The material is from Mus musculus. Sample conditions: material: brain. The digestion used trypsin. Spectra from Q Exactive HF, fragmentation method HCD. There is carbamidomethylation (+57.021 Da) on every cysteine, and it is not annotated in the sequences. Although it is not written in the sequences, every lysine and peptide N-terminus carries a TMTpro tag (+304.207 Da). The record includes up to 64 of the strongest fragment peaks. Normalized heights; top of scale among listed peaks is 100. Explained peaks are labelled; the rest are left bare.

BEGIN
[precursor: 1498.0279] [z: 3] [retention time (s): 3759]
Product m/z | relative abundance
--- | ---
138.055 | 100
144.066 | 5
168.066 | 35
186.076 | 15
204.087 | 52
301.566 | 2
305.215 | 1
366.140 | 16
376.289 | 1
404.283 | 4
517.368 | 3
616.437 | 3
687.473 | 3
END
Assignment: unknown